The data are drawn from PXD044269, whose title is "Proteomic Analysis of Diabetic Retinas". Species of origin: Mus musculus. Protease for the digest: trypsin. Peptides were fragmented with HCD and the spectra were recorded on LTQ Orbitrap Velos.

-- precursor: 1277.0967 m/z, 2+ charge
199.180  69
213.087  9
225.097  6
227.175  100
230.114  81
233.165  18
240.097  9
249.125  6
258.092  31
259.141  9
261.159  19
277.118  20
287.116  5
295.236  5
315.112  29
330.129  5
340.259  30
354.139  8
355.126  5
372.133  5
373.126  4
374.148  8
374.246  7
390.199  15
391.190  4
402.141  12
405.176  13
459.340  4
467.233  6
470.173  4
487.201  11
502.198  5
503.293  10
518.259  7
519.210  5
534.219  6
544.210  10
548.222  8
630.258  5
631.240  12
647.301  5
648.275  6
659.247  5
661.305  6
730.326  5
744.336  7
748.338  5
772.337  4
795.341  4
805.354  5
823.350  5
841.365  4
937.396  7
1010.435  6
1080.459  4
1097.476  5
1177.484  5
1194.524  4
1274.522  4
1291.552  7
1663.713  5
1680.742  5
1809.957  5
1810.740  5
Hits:
1. IIIFEQENFQGHSHELSGPC(+57.02)PN 99%
PTMs: carbamidomethylation on C20 | Calculated monoisotopic mass: 2552.1754 Da | Mass error: +1.3 ppm | Intensity explained: 72% | Backbone bonds with an ion: 8 of 21 | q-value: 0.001 | Protein: Beta-crystallin B2 (Crybb2, P62696) | Specificity: one end was not made by the enzyme | Residues whose order the peaks leave open: F4-Q10, G11-H12, H14-E15, L16-G18, P19-C20, P21-N22
Labelled peaks:
ion	m/z
y2	230.11
y4	487.20
y7	744.34
y9	1010.44
y10	1097.48
y12	1291.55
b2	227.18
b3	340.26
y2-NH3	213.09
y3-H2O	372.13
y4-NH3	470.17
y12-NH3	1274.52
y15-NH3	1663.71
a2	199.18
int. HS	225.10
int. IF-CO	233.17
int. FE-CO	249.13
int. PC(+57.02)	258.09
int. IF	261.16
int. FE	277.12
int. GPC(+57.02)	315.11
int. SHE	354.14
int. IIF	374.25
int. IFE	390.20
int. SGPC(+57.02)	402.14
int. FEQ	405.18
int. IFEQ	518.26
int. FEQE	534.22